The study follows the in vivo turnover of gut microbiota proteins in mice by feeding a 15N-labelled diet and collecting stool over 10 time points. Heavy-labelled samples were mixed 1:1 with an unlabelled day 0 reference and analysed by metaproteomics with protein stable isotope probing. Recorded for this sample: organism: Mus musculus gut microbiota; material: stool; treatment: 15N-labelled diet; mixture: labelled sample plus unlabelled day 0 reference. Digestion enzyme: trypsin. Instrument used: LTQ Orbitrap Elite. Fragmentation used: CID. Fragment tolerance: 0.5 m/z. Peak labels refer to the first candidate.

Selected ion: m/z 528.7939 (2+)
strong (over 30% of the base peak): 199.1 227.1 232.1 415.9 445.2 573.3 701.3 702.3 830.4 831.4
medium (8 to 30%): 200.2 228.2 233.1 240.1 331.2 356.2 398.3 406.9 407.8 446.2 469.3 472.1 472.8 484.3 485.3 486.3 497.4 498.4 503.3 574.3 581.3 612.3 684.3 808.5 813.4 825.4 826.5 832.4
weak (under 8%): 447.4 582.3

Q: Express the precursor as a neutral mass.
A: 1055.573 Da, obtained as 2 × (m/z − 1.00728).

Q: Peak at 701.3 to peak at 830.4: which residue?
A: Gap 129.1: glutamate (E), residue mass 129.0.

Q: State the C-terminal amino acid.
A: Arginine, i.e. R.

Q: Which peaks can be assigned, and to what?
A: {"y2+": 232.1, "y3+": 331.2, "y4+": 445.2, "y5+": 573.3, "y6+": 701.3, "y7+": 830.4, "y7++": 415.9, "b2+": 227.1, "b3+": 356.2, "b4+": 484.3, "b5+": 612.3, "b7+": 825.4, "y6-NH3+": 684.3, "y7-NH3+": 813.4, "a2+": 199.1, "y4+ iso1": 446.2, "y5+ iso1": 574.3, "y6+ iso1": 702.3, "b7+ iso1": 826.5}

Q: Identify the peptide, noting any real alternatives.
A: LLEQQNVGR
Chance of being right: 0.99

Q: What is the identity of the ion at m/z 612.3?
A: Peak at m/z 612.3, assigned b5+: the first 5 residues (LLEQQ), charge 1+.

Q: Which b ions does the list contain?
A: b2, b3, b4, b5 and b7.